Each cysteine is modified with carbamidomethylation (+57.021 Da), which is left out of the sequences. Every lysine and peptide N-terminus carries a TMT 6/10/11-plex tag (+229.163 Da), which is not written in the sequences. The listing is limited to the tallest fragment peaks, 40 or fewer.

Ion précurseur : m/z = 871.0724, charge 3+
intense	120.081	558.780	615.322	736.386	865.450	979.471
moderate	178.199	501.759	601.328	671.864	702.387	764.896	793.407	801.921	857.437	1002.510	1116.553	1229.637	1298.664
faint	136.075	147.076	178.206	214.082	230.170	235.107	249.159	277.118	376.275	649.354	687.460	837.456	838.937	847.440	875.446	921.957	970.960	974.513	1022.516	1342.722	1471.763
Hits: {"EIETYHNLLEGGQEDFESSGAG": 0.99}
Mods: only the fixed ones | Formula: C109[13C]4H168N27[15N]O43 | Explained intensity: 82% | Bonds covered: 13 of 21 | Observed mass: 2610.195 Da | Specificity: one end was not made by the enzyme | Stretches of unproven order: E1-T4, F16-G20, A21-G22
Interpreted peaks: 147.08: y2 | 702.39: b4 | 865.45: b5 | 1002.51: b6 | 501.76: b6++ | 1116.55: b7 | 558.78: b7++ | 1229.64: b8 | 615.32: b8++ | 1342.72: b9 | 671.86: b9++ | 1471.76: b10 | 736.39: b10++ | 764.90: b11++ | 793.41: b12++ | 857.44: b13++ | 921.96: b14++ | 979.47: b15++ | 847.44: b5-H2O | 970.96: b15-NH3++ | 837.46: a5 | 974.51: a6 | 277.12: int. FE | 120.08: Imm-F | 136.08: Imm-Y | 230.17: tag ion

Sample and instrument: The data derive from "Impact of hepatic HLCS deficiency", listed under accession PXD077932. The sample was obtained from Mus musculus. Sample conditions: run type: fraction series; material: liver; genotype: Hlcs floxed; time: 24 h fasted; tmt mix: eGFP-injected control and iCre-injected Hlcs liver knockout; fraction: 22. Proteolytic enzyme: trypsin. MS2 spectra: HCD, acquired on Orbitrap Fusion Lumos.